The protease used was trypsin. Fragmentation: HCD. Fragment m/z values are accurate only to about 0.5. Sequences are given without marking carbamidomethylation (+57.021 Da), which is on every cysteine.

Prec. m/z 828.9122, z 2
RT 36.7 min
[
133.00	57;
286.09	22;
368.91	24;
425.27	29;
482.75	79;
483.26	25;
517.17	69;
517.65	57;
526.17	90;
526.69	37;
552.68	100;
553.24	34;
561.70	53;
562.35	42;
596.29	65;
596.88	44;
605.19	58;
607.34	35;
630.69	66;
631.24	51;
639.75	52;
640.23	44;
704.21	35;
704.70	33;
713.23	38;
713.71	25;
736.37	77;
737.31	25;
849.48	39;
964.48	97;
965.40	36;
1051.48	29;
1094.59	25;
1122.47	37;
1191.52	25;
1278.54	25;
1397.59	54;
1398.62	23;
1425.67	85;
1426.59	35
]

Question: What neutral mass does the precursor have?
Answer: 1655.810 Da; that is (m/z − 1.00728) times 2.

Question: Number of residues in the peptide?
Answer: 15 residues.

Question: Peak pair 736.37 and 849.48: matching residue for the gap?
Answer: The residue mass of leucine or isoleucine (L/I) is 113.08, which matches the gap of 113.11.

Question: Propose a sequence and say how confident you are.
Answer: IRISHELDSASSEVN (very strong)

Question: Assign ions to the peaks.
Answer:
ion	m/z
b8	964.48
b13	1425.67
b8++	482.75
b6	736.37
y1	133.00
b7	849.48
b10	1122.47
b8 M+1	965.40
b5	607.34
b13 M+1	1426.59
b7++	425.27
b9	1051.48
b13++	713.71
a10	1094.59
b11-H2O	1191.52
b12-H2O	1278.54
b6 M+1	737.31

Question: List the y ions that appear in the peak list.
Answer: y1.

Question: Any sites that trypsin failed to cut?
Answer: The enzyme failed to cut after R2, giving a count of 1.